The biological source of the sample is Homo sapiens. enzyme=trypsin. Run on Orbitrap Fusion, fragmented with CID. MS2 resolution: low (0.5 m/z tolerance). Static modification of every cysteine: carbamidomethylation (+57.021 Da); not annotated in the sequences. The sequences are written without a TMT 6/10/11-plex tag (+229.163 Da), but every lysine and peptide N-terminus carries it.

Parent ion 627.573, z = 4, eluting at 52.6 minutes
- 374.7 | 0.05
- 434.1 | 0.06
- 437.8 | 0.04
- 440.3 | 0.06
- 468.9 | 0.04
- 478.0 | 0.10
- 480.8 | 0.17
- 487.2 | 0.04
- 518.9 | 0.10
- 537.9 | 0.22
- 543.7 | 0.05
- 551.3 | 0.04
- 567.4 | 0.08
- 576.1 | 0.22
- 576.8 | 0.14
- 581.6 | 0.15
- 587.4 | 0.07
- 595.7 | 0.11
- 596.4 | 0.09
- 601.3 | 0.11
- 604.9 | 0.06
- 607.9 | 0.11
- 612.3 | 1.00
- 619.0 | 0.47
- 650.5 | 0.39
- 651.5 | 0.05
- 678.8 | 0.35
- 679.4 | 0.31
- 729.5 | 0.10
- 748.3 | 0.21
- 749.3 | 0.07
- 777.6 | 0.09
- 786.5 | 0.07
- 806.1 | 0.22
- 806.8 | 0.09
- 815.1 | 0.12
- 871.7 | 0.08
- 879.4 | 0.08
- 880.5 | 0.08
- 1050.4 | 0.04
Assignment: GEQGFMGNTGPTGAVGDRGP(ox)K - 65%; else something unlisted - 35%
Fragment matches: {"650.5": "y11++", "678.8": "y12++", "806.1": "y15-H2O++", "748.3": "b5+", "815.1": "y15++", "595.7": "b10-H2O++", "601.3": "b4+", "729.5": "y13++", "777.6": "y14-H2O++", "879.4": "b6+", "587.4": "y16+++", "786.5": "y14++", "749.3": "b5+ isotope", "434.1": "y11+++", "604.9": "b10++", "543.7": "y15+++", "551.3": "y9++", "1050.4": "b8+", "487.2": "y7++", "437.8": "y6++"}